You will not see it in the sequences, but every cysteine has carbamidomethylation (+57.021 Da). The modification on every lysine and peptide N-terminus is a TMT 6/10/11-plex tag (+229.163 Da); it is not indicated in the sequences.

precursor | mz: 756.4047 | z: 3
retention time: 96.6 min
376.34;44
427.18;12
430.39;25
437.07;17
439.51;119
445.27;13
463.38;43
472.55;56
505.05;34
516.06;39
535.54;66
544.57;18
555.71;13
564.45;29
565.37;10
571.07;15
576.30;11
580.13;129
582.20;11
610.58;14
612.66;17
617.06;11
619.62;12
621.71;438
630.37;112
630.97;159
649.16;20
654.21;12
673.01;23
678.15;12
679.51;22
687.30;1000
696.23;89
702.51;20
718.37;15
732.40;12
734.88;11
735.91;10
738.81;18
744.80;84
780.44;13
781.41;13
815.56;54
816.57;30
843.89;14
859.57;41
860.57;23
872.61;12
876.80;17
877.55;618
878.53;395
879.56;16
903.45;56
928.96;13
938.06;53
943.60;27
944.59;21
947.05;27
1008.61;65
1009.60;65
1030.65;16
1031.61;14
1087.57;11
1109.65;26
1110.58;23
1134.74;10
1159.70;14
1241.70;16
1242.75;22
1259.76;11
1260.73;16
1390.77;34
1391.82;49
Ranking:
  GTGSGLIGASGATMPTDTSK [0.99]
Monoisotopic mass: 2266.1881 Da
Error: +1.9 ppm
Explained intensity: 78%
Bonds covered: 12 of 19
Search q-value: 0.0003
Protein: Chromobox protein homolog 2 (CBX2, Q14781)
Protein positions: 391-410
Species: Homo sapiens
Measured neutral mass: 2266.192 Da
Residues the ladder does not order: G1-L6, G8-A9, G11-A12
Peak annotations: b14-H2O++ at 687.30, y6 at 877.55, b13-H2O++ at 621.71, y6 isotope at 878.53, b12++ at 580.13, y6++ at 439.51, b13++ at 630.37, b14++ at 696.23, b15++ at 744.80, b11-H2O++ at 535.54, y7 at 1008.61, b7 at 815.56, y1 at 376.34, y2 at 463.38, b10++ at 516.06, y7++ at 505.05, b14 at 1390.77, b7 isotope at 816.57, y3 at 564.45, b9 at 943.60, y8 at 1109.65, y8 isotope at 1110.58, y4 at 679.51, b9 isotope at 944.59, b6 at 702.51, b10 at 1030.65, b10 isotope at 1031.61, b13 at 1259.76, y3 isotope at 565.37

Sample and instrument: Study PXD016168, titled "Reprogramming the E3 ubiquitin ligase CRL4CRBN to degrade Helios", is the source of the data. The origin of the sample is Homo sapiens. The sample: run type: fraction series; strain: Jurkat; material: cells; health: T-cell acute lymphoblastic leukemia cell line; time: 4 hours; tmt channels: vehicle (DMSO) x3, ALV1 1 µM, ALV2 1 µM; fraction: 13. Proteins were cut into peptides with trypsin. The instrument in this experiment was Orbitrap Fusion Lumos; ions were fragmented by CID. Expect fragment mass errors of up to 0.5 m/z.